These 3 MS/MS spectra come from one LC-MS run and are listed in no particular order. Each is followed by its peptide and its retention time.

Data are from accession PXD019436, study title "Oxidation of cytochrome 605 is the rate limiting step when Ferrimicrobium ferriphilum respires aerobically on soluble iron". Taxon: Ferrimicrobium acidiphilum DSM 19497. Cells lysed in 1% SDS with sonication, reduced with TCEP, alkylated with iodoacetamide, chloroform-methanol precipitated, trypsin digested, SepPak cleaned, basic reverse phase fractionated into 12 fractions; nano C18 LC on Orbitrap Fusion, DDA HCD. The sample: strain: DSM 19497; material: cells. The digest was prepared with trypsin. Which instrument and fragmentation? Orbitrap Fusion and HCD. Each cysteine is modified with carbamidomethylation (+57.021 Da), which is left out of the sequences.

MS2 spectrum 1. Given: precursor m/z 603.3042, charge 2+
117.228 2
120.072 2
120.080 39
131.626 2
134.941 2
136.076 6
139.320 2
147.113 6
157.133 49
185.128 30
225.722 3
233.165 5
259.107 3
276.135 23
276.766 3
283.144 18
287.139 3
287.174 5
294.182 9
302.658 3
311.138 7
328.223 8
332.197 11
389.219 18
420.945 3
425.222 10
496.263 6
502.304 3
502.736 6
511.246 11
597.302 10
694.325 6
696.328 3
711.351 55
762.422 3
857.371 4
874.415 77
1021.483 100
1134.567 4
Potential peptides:
  ALFYNTAMFK | 0.99
Peak assignments: [(120.080, "imm(F)"), (136.076, "imm(Y)"), (147.113, "y1"), (157.133, "a2"), (185.128, "b2"), (283.144, "int(FY-28)"), (294.182, "y2"), (311.138, "int(FY)"), (332.197, "b3"), (425.222, "y3"), (496.263, "y4"), (502.736, "y8-17(2+)"), (511.246, "y8(2+)"), (597.302, "y5"), (694.325, "y6-17"), (711.351, "y6"), (874.415, "y7"), (1021.483, "y8"), (1134.567, "y9")]
RT (min): 38.8

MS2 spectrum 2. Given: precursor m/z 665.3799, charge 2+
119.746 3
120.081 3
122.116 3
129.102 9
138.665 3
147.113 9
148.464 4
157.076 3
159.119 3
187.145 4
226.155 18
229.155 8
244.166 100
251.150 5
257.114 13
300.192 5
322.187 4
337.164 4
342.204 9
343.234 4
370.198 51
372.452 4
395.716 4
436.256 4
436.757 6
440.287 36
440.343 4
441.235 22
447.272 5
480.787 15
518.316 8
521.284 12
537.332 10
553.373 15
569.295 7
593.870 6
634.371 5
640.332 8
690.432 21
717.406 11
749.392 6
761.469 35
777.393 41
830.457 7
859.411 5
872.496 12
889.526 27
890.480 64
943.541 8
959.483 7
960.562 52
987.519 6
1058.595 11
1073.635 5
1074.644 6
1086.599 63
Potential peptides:
  [Formyl]-DLLAQAHLPVPK | 0.90
Peak assignments: [(129.102, "y1-18"), (147.113, "y1"), (226.155, "y2-18"), (244.166, "y2"), (251.150, "int(HL)"), (257.114, "b2"), (322.187, "int(AHL)"), (337.164, "int(QAH)"), (342.204, "a3"), (343.234, "y3"), (370.198, "b3"), (436.757, "y8-17(2+)"), (440.287, "y4"), (441.235, "b4"), (447.272, "int(HLPV)"), (480.787, "y9(2+)"), (537.332, "y10(2+)"), (553.373, "y5"), (569.295, "b5"), (593.870, "y11(2+)"), (640.332, "b6"), (690.432, "y6"), (749.392, "a7"), (761.469, "y7"), (777.393, "b7"), (872.496, "y8-17"), (889.526, "y8"), (890.480, "b8"), (943.541, "y9-17"), (960.562, "y9"), (1058.595, "a10"), (1086.599, "b10")]
RT (min): 36.6

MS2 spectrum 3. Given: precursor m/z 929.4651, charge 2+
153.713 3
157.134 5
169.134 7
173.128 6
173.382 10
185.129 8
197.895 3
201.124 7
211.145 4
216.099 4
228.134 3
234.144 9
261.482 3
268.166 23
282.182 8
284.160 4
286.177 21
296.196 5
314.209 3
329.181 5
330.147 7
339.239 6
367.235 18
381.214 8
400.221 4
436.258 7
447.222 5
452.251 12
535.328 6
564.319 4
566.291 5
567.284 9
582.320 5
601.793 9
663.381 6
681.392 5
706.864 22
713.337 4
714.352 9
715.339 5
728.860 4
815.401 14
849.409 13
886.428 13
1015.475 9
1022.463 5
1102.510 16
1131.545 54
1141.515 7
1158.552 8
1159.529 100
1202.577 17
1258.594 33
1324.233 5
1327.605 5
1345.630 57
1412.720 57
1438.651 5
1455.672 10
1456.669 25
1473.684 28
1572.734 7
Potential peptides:
  ALTVQSVGSQ[Deamidated]ATFN[Deamidated]AFSK | 0.99
Peak assignments: [(157.134, "a2"), (173.128, "int(TV-28)"), (185.129, "b2"), (201.124, "int(TV)"), (216.099, "int(QS)"), (228.134, "int(VQ)"), (234.144, "y2"), (268.166, "b3-18"), (286.177, "b3"), (296.196, "int(LTV-18)"), (314.209, "int(LTV)"), (329.181, "int(TVQ)"), (367.235, "b4-18"), (381.214, "y3"), (452.251, "y4"), (567.284, "y5"), (582.320, "b6-18"), (681.392, "b7-18"), (714.352, "y6"), (815.401, "y7"), (886.428, "y8"), (1015.475, "y9"), (1102.510, "y10"), (1141.515, "y11-18"), (1159.529, "y11"), (1258.594, "y12"), (1327.605, "y13-18"), (1345.630, "y13"), (1455.672, "y14-18"), (1456.669, "y14-17"), (1473.684, "y14"), (1572.734, "y15")]
RT (min): 35.4